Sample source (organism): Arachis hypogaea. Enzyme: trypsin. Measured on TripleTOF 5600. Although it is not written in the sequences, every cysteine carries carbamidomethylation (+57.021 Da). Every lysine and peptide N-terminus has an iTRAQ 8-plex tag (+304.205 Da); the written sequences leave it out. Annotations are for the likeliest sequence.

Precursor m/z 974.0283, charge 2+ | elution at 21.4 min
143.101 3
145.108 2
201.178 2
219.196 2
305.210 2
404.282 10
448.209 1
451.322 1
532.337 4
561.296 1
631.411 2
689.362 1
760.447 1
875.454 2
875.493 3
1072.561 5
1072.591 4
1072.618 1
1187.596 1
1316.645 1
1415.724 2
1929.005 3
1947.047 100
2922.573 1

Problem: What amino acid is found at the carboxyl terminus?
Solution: Arginine (R).

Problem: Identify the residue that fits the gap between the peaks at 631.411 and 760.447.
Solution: Observed 129.036, residue mass 129.043, matched to glutamate (E).

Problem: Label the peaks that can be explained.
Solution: y4 = 448.21; y5 +I = 561.30; y6 +Q = 689.36; y10 = 1072.56; y11 +D = 1187.60; y12 +E = 1316.65; y13 +V = 1415.72; b1 +V = 404.28; b2 +Q = 532.34; b3 +V = 631.41; b4 +E = 760.45; b5 +D = 875.49; prec = 1947.05; intact tag = 305.21

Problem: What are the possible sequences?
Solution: VQVEDGNVLQISGER (99%)